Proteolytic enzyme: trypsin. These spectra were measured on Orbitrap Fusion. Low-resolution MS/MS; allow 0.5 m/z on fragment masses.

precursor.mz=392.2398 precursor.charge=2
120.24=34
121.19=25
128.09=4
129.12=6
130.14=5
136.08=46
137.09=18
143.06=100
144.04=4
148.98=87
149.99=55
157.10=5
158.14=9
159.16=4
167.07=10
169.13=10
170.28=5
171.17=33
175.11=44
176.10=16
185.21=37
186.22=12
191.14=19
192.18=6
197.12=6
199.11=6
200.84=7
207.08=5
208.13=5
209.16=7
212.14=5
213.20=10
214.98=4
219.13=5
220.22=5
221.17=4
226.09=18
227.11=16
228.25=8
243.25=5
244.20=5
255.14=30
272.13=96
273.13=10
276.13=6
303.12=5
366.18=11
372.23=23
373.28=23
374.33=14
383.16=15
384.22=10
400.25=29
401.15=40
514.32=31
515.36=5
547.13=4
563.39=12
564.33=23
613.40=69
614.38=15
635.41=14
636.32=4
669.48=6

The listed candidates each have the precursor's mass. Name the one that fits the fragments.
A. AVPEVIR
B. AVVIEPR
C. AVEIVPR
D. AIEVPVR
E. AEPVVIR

Option B, AVVIEPR. Per candidate, the matched b and y ions number 3 for A, 7 for B, 4 for C, 2 for D and 3 for E.

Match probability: 0.99
Annotation: {"175.11": "y1", "272.13": "y2", "401.15": "y3", "514.32": "y4", "613.40": "y5", "171.17": "b2", "157.10": "y1-H2O", "255.14": "y2-NH3", "143.06": "a2", "515.36": "y4 iso1", "614.38": "y5 iso1"}